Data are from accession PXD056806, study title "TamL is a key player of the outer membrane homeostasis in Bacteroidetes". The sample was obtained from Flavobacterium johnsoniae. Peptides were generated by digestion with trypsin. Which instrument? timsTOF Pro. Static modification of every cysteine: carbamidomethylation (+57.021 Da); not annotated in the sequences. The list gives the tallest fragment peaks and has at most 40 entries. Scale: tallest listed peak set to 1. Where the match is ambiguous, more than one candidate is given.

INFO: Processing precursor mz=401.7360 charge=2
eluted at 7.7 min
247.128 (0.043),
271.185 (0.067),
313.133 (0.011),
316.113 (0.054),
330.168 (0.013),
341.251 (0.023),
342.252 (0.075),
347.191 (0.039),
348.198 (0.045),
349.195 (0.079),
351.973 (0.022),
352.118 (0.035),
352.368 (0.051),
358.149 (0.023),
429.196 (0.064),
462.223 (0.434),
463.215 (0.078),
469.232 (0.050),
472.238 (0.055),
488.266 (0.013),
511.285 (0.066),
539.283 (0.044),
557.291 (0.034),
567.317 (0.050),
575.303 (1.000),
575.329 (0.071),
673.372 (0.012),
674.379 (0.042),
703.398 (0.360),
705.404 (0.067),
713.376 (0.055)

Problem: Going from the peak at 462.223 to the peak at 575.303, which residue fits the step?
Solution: With a residue mass of 113.084, leucine or isoleucine (L/I) matches the gap of 113.080.

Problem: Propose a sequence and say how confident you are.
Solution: VKLDEAK (0.98)

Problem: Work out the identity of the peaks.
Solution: 347.191: y3, 462.223: y4, 575.303: y5, 703.398: y6, 341.251: b3, 330.168: y3-17, 557.291: y5-18, 567.317: b5-18, 316.113: internal DEA, 429.196: internal LDEA

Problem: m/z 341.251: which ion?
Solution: mz=341.251; ion=b3; description=the first 3 residues (VKL), charge 1+